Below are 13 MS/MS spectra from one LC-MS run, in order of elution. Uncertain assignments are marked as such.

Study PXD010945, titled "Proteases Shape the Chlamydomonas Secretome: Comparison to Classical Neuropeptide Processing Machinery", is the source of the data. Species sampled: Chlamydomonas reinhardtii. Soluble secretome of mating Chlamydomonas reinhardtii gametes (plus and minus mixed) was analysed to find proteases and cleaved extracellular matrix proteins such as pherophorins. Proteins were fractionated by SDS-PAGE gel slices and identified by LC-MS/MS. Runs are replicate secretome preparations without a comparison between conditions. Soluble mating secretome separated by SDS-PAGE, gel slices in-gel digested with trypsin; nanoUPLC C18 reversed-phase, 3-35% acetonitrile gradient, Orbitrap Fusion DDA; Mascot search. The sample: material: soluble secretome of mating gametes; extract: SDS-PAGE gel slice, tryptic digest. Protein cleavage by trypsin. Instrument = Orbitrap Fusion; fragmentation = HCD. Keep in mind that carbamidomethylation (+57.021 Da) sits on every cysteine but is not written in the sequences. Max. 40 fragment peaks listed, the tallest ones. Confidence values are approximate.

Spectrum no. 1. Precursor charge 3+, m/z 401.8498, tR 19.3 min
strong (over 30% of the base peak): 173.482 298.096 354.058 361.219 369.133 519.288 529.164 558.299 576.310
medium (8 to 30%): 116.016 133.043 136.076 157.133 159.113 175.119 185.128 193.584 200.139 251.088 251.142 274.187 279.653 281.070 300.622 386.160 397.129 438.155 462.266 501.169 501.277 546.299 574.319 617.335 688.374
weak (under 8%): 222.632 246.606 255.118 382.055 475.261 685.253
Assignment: CHACVGGTSVR, very strong
Peak annotations: 175.119 y1, 274.187 y2, 361.219 y3, 462.266 y4, 519.288 y5, 576.310 y6, 298.096 b2, 369.133 b3, 529.164 b4, 685.253 b6, 222.632 y4-18^2, 501.277 y5-18, 251.142 y5-18^2, 558.299 y6-18, 279.653 y6-18^2, 133.043 a1, 501.169 a4

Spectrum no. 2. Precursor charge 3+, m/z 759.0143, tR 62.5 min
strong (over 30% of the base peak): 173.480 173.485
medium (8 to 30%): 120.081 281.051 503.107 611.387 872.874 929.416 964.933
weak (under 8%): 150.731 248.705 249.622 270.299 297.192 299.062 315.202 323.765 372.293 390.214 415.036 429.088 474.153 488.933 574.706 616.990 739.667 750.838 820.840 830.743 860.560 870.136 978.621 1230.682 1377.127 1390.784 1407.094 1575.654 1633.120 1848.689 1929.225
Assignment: AGFAALDEDEEEEEEPAKPAK, strong
Peak annotations: 315.202 y3, 611.387 y6, 750.838 y13^2, 872.874 y15^2, 929.416 y16^2, 964.933 y17^2, 297.192 y3-18, 120.081 F immonium

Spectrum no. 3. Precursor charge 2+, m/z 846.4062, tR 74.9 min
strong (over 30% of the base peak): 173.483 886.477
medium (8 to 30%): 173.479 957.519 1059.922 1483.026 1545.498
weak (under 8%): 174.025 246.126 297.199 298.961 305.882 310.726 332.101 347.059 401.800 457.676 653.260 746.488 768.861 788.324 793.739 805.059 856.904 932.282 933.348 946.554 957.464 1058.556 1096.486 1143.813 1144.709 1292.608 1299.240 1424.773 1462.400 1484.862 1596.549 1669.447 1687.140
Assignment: ASCIDSTAPPEAVFAR, weak
Peak annotations: 886.477 y8, 957.519 y9, 1058.556 y10, 788.324 b8-18

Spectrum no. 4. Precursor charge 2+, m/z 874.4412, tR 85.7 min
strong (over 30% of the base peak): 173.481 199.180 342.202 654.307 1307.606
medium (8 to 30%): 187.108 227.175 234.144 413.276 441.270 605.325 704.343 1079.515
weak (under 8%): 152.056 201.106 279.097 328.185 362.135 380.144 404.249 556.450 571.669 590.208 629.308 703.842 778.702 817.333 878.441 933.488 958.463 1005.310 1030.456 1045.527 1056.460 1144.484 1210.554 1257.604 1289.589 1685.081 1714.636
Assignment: LIDVPMSNCINSGISK, very strong
Peak annotations: 234.144 y2, 404.249 y4, 605.325 y6, 878.441 y8, 1079.515 y10, 1210.554 y11, 1307.606 y12, 654.307 y12^2, 703.842 y13^2, 227.175 b2, 342.202 b3, 441.270 b4, 1257.604 b11, 1289.589 y12-18, 199.180 a2, 413.276 a4, 328.185 internal IDV, 590.208 internal PMSNC

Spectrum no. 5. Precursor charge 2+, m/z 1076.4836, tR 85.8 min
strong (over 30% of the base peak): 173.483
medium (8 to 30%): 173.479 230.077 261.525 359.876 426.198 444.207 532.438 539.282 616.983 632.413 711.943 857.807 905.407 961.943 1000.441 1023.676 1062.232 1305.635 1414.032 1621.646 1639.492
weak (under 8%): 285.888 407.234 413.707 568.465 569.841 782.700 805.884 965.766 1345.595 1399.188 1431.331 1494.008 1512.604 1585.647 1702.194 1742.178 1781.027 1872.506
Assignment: DNLTLWTSEMQDDDKNRA, weak
Peak annotations: 905.407 y15^2, 961.943 y16^2, 230.077 b2, 444.207 b4, 426.198 b4-18, 539.282 b5-18

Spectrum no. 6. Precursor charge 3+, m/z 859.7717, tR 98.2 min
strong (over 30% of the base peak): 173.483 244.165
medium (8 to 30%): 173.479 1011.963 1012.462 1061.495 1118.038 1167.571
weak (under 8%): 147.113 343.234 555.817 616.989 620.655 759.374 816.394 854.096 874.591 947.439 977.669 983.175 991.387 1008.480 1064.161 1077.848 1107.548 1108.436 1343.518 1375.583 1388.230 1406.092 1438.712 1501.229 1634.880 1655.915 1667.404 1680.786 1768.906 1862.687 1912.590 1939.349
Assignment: TFDDRYPIVTTHANFDEVLVPK, strong
Peak annotations: 147.113 y1, 244.165 y2, 343.234 y3, 1008.480 b8, 1107.548 b9, 759.374 b13^2, 816.394 b14^2, 947.439 b16^2, 1011.963 b17^2, 1061.495 b18^2, 1118.038 b19^2, 1167.571 b20^2, 854.096 p-17^3, 1012.462 b17^2 iso1

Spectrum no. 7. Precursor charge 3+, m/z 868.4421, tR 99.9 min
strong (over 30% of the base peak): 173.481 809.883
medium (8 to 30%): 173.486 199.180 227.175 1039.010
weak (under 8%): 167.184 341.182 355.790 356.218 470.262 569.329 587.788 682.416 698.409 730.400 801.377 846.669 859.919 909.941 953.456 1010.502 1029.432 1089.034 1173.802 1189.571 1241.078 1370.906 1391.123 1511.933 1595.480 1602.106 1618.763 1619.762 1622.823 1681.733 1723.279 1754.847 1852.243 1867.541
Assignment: LLEATGISTVPGSGFGQEEGTFHLR, strong
Peak annotations: 730.400 y6, 1618.763 y15, 809.883 y15^2, 909.941 y17^2, 953.456 y18^2, 1089.034 y21^2, 227.175 b2, 356.218 b3, 698.409 b7, 801.377 y15-17^2, 199.180 a2, 341.182 internal VPGS, 1619.762 y15 iso1

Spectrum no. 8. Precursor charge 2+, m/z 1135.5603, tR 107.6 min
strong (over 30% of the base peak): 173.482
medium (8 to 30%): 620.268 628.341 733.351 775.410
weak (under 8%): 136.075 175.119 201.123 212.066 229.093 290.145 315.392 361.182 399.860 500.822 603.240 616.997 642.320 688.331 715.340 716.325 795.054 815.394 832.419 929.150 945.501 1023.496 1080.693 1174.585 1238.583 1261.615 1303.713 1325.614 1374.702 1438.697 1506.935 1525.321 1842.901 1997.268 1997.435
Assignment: DLYNNIVLSGGTTM(ox)FPGIADR, very strong
Peak annotations: 175.119 y1, 290.145 y2, 361.182 y3, 628.341 y6, 775.410 y7, 1023.496 y9, 1238.583 y12, 1325.614 y13, 1438.697 y14, 620.268 b5, 733.351 b6, 832.419 b7, 945.501 b8, 1174.585 y12-64, 1261.615 y13-64, 1374.702 y14-64, 603.240 b5-17, 715.340 b6-18, 716.325 b6-17, 815.394 b7-17, 201.123 a2, 229.093 internal NN, 136.075 Y immonium

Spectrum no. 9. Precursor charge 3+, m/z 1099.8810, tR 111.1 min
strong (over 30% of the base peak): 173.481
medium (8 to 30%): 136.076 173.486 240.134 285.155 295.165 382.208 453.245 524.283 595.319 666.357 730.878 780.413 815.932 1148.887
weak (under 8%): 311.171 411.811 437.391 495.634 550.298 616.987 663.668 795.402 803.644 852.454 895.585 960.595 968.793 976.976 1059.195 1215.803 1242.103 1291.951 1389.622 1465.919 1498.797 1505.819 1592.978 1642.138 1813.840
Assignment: AAAAPAAAAPAASASPAAAVAAAAADDKTAGDDLSAYL, weak
Peak annotations: 295.165 y2, 285.155 b4, 382.208 b5, 453.245 b6, 524.283 b7, 595.319 b8, 666.357 b9, 240.134 internal AAP, 311.171 internal AAAP, 136.076 Y immonium

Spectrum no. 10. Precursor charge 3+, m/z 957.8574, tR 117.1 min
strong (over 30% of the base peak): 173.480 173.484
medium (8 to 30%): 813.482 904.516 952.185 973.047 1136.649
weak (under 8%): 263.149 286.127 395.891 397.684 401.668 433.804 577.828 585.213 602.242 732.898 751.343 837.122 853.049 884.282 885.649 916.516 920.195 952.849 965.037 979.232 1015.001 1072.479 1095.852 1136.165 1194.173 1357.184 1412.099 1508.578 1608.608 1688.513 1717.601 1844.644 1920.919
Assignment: DSGNIDILVHSLANGPEVVKPLLEVSR, weak
Peak annotations: 813.482 y7, 904.516 y17^2, 973.047 y18^2, 602.242 b6, 585.213 b6-17, 952.185 p-17^3

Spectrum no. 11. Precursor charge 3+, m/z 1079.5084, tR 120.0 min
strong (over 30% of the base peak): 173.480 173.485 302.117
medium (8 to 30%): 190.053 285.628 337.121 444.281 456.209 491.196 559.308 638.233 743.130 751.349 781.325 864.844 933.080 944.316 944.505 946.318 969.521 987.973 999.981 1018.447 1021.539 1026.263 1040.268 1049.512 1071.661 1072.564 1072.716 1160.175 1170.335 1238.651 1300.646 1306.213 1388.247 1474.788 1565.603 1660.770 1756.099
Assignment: (ac)-M(ox)FPGM(ox)PAGPGGPGGAGAFDFSALQSALNDPSIK, strong
Peak annotations: 444.281 y4, 559.308 y5, 944.505 y9, 1072.564 y10, 190.053 b1, 337.121 b2, 491.196 b4, 638.233 b5

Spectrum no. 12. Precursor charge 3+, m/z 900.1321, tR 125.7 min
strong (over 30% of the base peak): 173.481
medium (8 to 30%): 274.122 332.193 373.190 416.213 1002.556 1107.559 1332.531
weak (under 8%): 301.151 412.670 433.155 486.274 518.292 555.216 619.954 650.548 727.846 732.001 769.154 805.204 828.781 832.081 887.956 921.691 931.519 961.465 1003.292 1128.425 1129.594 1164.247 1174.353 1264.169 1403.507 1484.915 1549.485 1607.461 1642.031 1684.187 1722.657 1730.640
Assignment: ICVLPGDGIGPEIM(ox)EVATQALSVAGGK, strong
Peak annotations: 332.193 y4, 518.292 y6, 931.519 y10, 1002.556 y11, 274.122 b2, 373.190 b3, 486.274 b4

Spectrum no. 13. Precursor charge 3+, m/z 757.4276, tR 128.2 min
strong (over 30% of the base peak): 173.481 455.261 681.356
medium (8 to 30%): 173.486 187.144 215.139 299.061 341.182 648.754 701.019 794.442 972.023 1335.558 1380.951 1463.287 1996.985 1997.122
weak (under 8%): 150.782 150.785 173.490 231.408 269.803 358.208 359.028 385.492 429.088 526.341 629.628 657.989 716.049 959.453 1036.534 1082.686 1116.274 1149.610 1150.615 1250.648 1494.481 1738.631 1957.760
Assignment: TILPPEAATLLNELIPEPPNK, strong
Peak annotations: 358.208 y3, 455.261 y4, 681.356 y6, 341.182 y6^2, 794.442 y7, 1150.615 y10, 972.023 y18^2, 215.139 b2, 187.144 a2